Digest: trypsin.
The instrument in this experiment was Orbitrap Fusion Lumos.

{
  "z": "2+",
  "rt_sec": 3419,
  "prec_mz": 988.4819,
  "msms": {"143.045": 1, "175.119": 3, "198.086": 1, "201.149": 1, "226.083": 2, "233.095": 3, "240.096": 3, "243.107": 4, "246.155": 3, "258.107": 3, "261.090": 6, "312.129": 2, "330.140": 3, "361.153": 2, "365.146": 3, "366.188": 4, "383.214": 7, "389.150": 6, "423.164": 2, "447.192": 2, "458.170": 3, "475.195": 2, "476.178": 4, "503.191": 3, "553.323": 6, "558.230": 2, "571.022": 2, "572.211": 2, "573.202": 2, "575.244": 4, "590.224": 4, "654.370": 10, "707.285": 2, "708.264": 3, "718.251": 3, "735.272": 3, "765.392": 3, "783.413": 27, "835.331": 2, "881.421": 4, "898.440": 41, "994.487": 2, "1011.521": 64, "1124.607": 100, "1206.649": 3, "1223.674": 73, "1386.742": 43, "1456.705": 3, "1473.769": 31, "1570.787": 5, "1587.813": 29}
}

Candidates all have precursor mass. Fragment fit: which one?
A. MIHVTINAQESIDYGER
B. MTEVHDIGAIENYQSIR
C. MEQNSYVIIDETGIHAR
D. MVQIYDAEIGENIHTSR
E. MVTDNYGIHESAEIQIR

C (MEQNSYVIIDETGIHAR).

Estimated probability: 99%
Peak labels: 175.12 = y1, 246.16 = y2, 383.21 = y3, 553.32 = y5, 654.37 = y6, 783.41 = y7, 898.44 = y8, 1011.52 = y9, 1124.61 = y10, 1223.67 = y11, 1386.74 = y12, 1473.77 = y13, 1587.81 = y14, 261.09 = b2, 389.15 = b3, 503.19 = b4, 590.22 = b5, 366.19 = y3-NH3, 994.49 = y9-NH3, 1206.65 = y11-NH3, 1570.79 = y14-NH3, 572.21 = b5-H2O, 573.20 = b5-NH3, 735.27 = b6-H2O, 835.33 = b7-NH3, 233.10 = a2, 361.15 = a3, 475.20 = a4, 240.10 = int(EQ-H2O), 243.11 = int(QN), 258.11 = int(EQ), 312.13 = int(QNS-H2O), 330.14 = int(QNS), 365.15 = int(NSY)